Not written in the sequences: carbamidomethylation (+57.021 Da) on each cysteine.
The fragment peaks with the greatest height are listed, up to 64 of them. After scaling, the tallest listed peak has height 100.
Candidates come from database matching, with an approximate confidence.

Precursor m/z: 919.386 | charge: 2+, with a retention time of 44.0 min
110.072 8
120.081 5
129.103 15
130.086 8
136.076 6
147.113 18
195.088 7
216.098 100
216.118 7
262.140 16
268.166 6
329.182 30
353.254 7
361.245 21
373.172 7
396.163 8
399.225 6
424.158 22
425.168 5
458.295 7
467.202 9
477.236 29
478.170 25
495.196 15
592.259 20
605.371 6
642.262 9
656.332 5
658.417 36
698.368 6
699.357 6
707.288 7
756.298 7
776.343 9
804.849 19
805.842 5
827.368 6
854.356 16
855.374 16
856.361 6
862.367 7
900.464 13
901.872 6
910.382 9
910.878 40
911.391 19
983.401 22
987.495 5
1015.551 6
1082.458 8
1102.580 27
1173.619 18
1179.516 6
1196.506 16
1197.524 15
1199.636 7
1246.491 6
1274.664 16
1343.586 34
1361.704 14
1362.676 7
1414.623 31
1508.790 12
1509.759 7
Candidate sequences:
1) NN(deam)GHAFNVEFDDSQDK (98%)
Molecular formula: C77H108N22O31 | Theoretical neutral mass: 1836.7551 Da | Share of listed intensity explained: 62% | Taxon: Homo sapiens | Neutral mass: 1836.757 Da | Residues whose order the peaks leave open: S13-Q14
Ions assigned: 216.10 = internal SQ, 910.88 = parent-NH3++, 1343.59 = y11, 1414.62 = y12, 477.24 = y4, 478.17 = b5-NH3, 983.40 = y8, 424.16 = b4, 592.26 = y5, 804.85 = y14++, 147.11 = y1, 262.14 = y2, 855.37 = b8, 854.36 = y7, 1196.51 = y10, 495.20 = b5, 129.10 = y1-H2O, 467.20 = a5, 910.38 = parent-H2O++, 776.34 = y13++, 642.26 = b6, 110.07 = imm H, 1082.46 = y9, 396.16 = a4, 130.09 = y1-NH3, 373.17 = y3-NH3, 707.29 = y6, 862.37 = y15++, 195.09 = internal GH, 756.30 = b7, 1246.49 = b11, 120.08 = imm F

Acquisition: In terms of species, the sample is from Homo sapiens. Peptide fragmentation: HCD.